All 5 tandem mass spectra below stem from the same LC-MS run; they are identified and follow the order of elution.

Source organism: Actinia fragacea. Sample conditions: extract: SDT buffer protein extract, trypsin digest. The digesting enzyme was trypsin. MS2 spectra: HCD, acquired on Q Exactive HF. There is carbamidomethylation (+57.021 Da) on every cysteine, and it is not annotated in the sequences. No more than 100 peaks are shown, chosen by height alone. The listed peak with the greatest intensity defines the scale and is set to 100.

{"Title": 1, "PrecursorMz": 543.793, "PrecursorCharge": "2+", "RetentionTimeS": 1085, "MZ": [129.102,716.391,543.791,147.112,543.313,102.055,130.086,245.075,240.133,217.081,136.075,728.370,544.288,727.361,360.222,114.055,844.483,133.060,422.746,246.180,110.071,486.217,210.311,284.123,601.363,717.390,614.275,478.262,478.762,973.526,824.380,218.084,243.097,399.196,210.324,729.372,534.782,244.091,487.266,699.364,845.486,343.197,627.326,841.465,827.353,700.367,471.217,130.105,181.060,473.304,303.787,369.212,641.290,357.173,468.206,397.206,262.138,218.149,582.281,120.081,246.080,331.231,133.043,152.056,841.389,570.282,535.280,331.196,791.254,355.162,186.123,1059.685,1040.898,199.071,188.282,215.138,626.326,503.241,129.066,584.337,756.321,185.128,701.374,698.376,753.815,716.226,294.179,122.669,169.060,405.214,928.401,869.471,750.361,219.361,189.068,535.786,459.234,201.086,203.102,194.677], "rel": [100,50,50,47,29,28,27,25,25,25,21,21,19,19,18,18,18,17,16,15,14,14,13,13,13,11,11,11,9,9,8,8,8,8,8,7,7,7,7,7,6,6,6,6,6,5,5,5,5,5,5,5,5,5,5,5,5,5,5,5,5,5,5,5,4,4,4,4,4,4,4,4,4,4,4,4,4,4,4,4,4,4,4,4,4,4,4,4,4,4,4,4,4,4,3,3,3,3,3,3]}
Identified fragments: 147.112 -> y1; 246.180 -> y2; 360.222 -> y3; 473.304 -> y4; 601.363 -> y5; 716.391 -> y6; 844.483 -> y7; 422.746 -> y7(2+); 973.526 -> y8; 487.266 -> y8(2+); 114.055 -> b1; 243.097 -> b2; 486.217 -> b4; 614.275 -> b5; 727.361 -> b6; 129.102 -> y1-H2O; 130.086 -> y1-NH3; 584.337 -> y5-NH3; 698.376 -> y6-H2O; 699.364 -> y6-NH3; 478.262 -> y8-H2O(2+); 468.206 -> b4-H2O; 824.380 -> b7-NH3; 343.197 -> a3; 534.782 -> p-H2O(2+); 543.791 -> p(2+); 357.173 -> internal DQI; 471.217 -> internal DQIN; 102.055 -> immonium E; 130.105 -> y1-H2O M+1; 478.762 -> y8-H2O(2+) M+1; 535.280 -> p-H2O(2+) M+1; 535.786 -> p-H2O(2+) M+2; 544.288 -> p(2+) M+1; 700.367 -> y6-NH3 M+1; 701.374 -> y6-NH3 M+2; 717.390 -> y6 M+1; 845.486 -> y7 M+1
Best match: (+42.01)-AEKDQINVK - near certain
Probable second peptide in the scan: CTADYMEAK, charge 2, m/z 544.72; its peaks: 218.149 -> y2; 641.290 -> y5; 756.321 -> y6; 827.353 -> y7; 928.401 -> y8

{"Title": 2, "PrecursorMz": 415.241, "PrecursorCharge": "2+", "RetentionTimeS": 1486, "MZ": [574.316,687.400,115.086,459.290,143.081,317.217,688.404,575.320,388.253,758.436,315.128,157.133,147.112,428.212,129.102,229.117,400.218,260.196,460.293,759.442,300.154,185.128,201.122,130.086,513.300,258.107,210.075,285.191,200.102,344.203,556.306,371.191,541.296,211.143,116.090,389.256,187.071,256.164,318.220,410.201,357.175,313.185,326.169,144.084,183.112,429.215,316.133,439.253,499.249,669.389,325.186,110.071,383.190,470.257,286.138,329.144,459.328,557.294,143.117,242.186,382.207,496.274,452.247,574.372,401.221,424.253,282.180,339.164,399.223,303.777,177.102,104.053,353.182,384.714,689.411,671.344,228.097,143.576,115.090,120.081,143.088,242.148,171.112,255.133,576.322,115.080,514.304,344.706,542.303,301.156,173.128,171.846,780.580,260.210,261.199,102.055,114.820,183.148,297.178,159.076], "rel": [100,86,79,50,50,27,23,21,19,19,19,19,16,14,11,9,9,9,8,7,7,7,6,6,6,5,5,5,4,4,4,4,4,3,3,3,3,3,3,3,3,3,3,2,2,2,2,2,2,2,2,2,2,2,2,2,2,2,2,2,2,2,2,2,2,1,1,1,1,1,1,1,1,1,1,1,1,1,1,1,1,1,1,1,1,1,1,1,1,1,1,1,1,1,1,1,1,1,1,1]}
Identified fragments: 147.112 -> y1; 260.196 -> y2; 317.217 -> y3; 388.253 -> y4; 459.290 -> y5; 574.316 -> y6; 687.400 -> y7; 344.203 -> y7(2+); 758.436 -> y8; 143.081 -> b2; 256.164 -> b3; 371.191 -> b4; 129.102 -> y1-H2O; 130.086 -> y1-NH3; 242.186 -> y2-H2O; 556.306 -> y6-H2O; 557.294 -> y6-NH3; 669.389 -> y7-H2O; 353.182 -> b4-H2O; 115.086 -> a2; 143.117 -> internal GL-CO; 157.133 -> internal AL-CO; 159.076 -> internal DA-CO; 171.112 -> internal GL; 185.128 -> internal AL; 187.071 -> internal DA; 200.102 -> internal AAG; 201.122 -> internal LD-CO; 229.117 -> internal LD; 242.148 -> internal AGL; 258.107 -> internal DAA; 300.154 -> internal ALD; 313.185 -> internal AAGL; 315.128 -> internal DAAG; 116.090 -> a2 M+1; 261.199 -> y2 M+1; 301.156 -> internal ALD M+1; 316.133 -> internal DAAG M+1; 318.220 -> y3 M+1; 344.706 -> y7(2+) M+1; 389.256 -> y4 M+1; 460.293 -> y5 M+1; 575.320 -> y6 M+1; 576.322 -> y6 M+2; 688.404 -> y7 M+1; 689.411 -> y7 M+2; 759.442 -> y8 M+1
Best match: AALDAAGLK - near certain

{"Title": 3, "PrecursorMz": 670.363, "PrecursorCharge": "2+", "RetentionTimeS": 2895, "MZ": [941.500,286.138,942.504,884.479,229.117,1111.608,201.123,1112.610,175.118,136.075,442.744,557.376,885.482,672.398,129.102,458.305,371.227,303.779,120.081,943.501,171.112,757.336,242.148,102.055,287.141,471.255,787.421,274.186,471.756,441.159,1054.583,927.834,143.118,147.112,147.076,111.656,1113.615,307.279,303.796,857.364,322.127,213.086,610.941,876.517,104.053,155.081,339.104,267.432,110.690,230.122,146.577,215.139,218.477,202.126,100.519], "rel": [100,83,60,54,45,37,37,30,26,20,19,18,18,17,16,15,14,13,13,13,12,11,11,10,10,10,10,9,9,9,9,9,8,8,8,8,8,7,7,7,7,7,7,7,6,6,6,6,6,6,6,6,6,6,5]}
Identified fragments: 175.118 -> y1; 274.186 -> y2; 458.305 -> y4; 557.376 -> y5; 672.398 -> y6; 787.421 -> y7; 884.479 -> y8; 442.744 -> y8(2+); 941.500 -> y9; 471.255 -> y9(2+); 1054.583 -> y10; 1111.608 -> y11; 229.117 -> b2; 286.138 -> b3; 201.123 -> a2; 143.118 -> internal GL-CO; 155.081 -> internal GP; 171.112 -> internal GL; 213.086 -> internal PD; 102.055 -> immonium E; 202.126 -> a2 M+1; 230.122 -> b2 M+1; 287.141 -> b3 M+1; 471.756 -> y9(2+) M+1; 885.482 -> y8 M+1; 942.504 -> y9 M+1; 943.501 -> y9 M+2; 1112.610 -> y11 M+1; 1113.615 -> y11 M+2
Best match: VEGLGPDDVAIVR - near certain

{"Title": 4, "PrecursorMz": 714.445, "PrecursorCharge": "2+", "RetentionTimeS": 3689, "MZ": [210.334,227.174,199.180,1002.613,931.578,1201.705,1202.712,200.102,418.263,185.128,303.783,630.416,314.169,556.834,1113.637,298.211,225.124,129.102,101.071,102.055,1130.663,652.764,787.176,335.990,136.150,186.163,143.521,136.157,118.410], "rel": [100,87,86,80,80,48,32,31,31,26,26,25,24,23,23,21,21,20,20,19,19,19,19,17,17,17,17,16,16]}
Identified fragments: 418.263 -> y4; 630.416 -> y6; 931.578 -> y9; 1002.613 -> y10; 1130.663 -> y11; 1201.705 -> y12; 227.174 -> b2; 298.211 -> b3; 129.102 -> y1-H2O; 1113.637 -> y11-NH3; 556.834 -> y11-H2O(2+); 199.180 -> a2; 185.128 -> internal LA; 200.102 -> internal AQ; 101.071 -> immonium Q; 1202.712 -> y12 M+1
Best match: ILAQATSLLVTGIK - very likely

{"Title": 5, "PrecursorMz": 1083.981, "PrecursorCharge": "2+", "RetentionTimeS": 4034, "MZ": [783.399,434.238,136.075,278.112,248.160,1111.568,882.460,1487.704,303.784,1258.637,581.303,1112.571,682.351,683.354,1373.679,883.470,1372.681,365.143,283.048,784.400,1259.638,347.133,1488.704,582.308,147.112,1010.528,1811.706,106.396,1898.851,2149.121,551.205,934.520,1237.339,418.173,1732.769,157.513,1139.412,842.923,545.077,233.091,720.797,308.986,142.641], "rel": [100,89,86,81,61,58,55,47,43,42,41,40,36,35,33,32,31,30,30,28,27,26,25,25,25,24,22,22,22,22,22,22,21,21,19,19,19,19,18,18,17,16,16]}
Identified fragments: 147.112 -> y1; 248.160 -> y2; 434.238 -> y3; 581.303 -> y4; 682.351 -> y5; 783.399 -> y6; 882.460 -> y7; 1010.528 -> y8; 1111.568 -> y9; 1258.637 -> y10; 1372.681 -> y11; 1487.704 -> y12; 278.112 -> b2; 365.143 -> b3; 551.205 -> b5; 347.133 -> b3-H2O; 418.173 -> b4-H2O; 1139.412 -> b10-H2O; 136.075 -> immonium Y; 582.308 -> y4 M+1; 784.400 -> y6 M+1; 883.470 -> y7 M+1; 1112.571 -> y9 M+1; 1259.638 -> y10 M+1; 1373.679 -> y11 M+1; 1488.704 -> y12 M+1
Best match: YNSADEDNFTQVTTFWTK - near certain